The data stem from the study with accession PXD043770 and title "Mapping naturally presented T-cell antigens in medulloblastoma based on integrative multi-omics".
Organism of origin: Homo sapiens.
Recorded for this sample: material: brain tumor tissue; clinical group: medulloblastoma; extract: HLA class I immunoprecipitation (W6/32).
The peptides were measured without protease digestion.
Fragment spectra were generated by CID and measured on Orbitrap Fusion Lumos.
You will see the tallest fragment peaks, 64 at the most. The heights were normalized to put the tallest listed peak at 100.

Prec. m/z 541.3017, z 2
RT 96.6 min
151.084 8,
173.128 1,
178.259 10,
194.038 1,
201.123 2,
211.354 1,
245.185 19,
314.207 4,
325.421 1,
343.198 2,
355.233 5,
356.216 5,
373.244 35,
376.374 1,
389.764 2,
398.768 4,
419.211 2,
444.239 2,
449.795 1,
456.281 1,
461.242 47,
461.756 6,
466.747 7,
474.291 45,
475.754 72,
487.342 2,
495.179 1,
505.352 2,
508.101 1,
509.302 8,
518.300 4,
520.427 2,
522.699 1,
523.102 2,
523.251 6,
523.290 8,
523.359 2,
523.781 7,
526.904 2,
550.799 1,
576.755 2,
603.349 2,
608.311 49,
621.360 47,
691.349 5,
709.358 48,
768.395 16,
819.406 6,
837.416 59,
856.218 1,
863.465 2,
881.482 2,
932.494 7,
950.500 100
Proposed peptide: SLLM(+15.99)FTQLL 99%
Mods: oxidation on M4
Monoisotopic mass: 1080.5889 Da
Precursor mass error: -0.1 ppm
Bond coverage: 7 of 8
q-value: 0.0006
Protein: Roundabout homolog 2 (ROBO2, Q9HCK4)
Organism: Homo sapiens
Measured neutral mass: 1080.589 Da
Explained peaks: 173.128 -> a2+, 201.123 -> b2+, 245.185 -> y2+, 314.207 -> b3+, 343.198 -> internal TQL, 355.233 -> y3-H2O+, 356.216 -> y3-NH3+, 373.244 -> y3+, 456.281 -> y4-H2O+, 461.242 -> b4+, 474.291 -> y4+, 509.302 -> p-CH4SO++, 603.349 -> y5-H2O+, 608.311 -> b5+, 621.360 -> y5+, 691.349 -> b6-H2O+, 709.358 -> b6+, 768.395 -> y6+, 819.406 -> b7-H2O+, 837.416 -> b7+, 863.465 -> y7-H2O+, 881.482 -> y7+, 932.494 -> b8-H2O+, 950.500 -> b8+